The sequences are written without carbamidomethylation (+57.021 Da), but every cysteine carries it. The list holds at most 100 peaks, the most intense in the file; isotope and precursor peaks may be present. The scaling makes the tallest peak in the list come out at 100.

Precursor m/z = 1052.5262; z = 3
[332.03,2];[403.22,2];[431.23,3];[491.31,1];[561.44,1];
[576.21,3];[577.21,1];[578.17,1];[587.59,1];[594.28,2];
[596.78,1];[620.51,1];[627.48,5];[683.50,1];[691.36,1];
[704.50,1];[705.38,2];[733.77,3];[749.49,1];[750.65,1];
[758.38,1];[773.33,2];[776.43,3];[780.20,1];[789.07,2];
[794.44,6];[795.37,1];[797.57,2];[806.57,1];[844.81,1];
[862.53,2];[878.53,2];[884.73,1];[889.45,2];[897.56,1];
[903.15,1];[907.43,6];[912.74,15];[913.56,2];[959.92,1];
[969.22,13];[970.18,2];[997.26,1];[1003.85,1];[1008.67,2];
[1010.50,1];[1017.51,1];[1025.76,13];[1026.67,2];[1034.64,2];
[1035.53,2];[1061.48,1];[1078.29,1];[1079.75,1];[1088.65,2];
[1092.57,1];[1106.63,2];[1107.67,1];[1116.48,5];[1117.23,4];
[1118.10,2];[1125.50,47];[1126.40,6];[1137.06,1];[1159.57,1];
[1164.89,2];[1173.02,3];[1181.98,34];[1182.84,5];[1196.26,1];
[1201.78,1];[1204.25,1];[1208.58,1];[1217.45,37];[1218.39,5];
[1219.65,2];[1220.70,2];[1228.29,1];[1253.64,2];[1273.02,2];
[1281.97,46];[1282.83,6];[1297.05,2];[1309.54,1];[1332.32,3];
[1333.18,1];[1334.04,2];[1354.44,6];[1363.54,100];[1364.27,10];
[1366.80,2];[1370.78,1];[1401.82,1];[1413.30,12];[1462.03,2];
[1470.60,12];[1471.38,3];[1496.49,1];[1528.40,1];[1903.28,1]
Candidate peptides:
- TDDVYEAIQALITEQVIKDNFEEGTSVK [confident, 99%]
Monoisotopic mass: 3154.5558 Da
Precursor mass error: +0.3 ppm
Share of listed intensity explained: 72%
Cleavages seen: 13 of 27
From protein: Transcriptional regulator, GntR family protein (NWMN_1186, A0A0H3K8E7)
Fragment matches: 403.22: a4+ | 431.23: b4+ | 576.21: b5-H2O+ | 577.21: b5-H2O+ M+1 | 594.28: b5+ | 627.48: y11++ | 705.38: b6-H2O+ | 776.43: b7-H2O+ | 794.44: b7+ | 795.37: b7+ M+1 | 797.57: y14++ | 889.45: b8-H2O+ | 907.43: b8+ | 912.74: y16++ | 969.22: y17++ | 1025.76: y18++ | 1035.53: b9+ | 1106.63: b10+ | 1107.67: b10+ M+1 | 1125.50: y10+ | 1126.40: y10+ M+1 | 1181.98: y21++ | 1217.45: y22++ | 1281.97: y23++ | 1354.44: y24-H2O++ | 1363.54: y24++ | 1470.60: y26++

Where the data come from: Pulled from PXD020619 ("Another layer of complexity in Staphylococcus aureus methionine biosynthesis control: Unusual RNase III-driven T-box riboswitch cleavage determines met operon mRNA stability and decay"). Biological source: Staphylococcus aureus subsp. aureus str. Newman. The proteins were cleaved with trypsin. Precursor fragmentation: CID. Fragment tolerance: 0.5 m/z.